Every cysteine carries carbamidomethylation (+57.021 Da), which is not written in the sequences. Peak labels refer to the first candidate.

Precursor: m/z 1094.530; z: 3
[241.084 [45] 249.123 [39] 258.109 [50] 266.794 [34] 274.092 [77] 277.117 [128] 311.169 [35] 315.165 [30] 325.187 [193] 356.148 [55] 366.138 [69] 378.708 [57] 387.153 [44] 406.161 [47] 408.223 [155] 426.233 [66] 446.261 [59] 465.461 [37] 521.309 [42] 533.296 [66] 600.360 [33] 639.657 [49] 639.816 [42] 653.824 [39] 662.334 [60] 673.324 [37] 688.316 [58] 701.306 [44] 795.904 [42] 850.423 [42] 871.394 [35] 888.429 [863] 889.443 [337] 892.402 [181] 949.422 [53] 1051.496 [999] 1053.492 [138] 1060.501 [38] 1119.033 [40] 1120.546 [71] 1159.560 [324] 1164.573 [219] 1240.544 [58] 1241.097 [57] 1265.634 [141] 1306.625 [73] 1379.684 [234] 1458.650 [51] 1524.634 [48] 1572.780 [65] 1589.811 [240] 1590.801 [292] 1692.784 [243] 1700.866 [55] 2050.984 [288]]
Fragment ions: 446.261: y(4); 533.296: y(5) +S; 662.334: y(6) +E; 888.429: y(8) +PE; 1051.496: y(9) +Y; 1164.573: y(10) +I; 1265.634: y(11) +T; 1379.684: y(12) +N; 1589.811: y(14) +PI; 688.316: b(6); 892.402: b(8) +GF; 949.422: b(9) +G; 1159.560: b(11) +PI; 1306.625: b(12) +F; 653.824: b(12)²⁺; 1692.784: b(15) +EEQ; 315.165: y(3)-H2O; 871.394: y(8)-NH3; 1572.780: y(14)-NH3; 1700.866: y(15)-NH3; 850.423: y(15)-H2O²⁺; 1053.492: y(18)-NH3²⁺; 249.123: internal FE-CO; 258.109: internal EQ; 277.117: internal FE; 325.187: internal PIN; 356.148: internal PEE; 387.153: internal EEQ; 406.161: internal FEE; 426.233: internal PINT; 1590.801: y(14)+i
Likeliest peptide: VSEEDKGFGPIFEEQPINTIYPEESLEGK, probability 99%
PTMs: none
Formula: C147H221N33O52
Theoretical neutral mass: 3280.5663 Da
From protein: Contactin-1 (CNTN1, Q12860)
Position in protein: 32-60
Organism: Homo sapiens
Peptide ends: one end was not made by the enzyme

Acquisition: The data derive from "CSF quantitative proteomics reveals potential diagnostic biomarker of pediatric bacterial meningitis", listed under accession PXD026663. The sample was obtained from Homo sapiens. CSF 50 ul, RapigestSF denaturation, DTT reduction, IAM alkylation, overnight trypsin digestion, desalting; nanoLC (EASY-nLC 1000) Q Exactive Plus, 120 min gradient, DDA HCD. The sample: material: cerebrospinal fluid. Digestion was done with trypsin. The peak lists were processed by MaxQuant, which moves fragments of known charge to their 1+ m/z.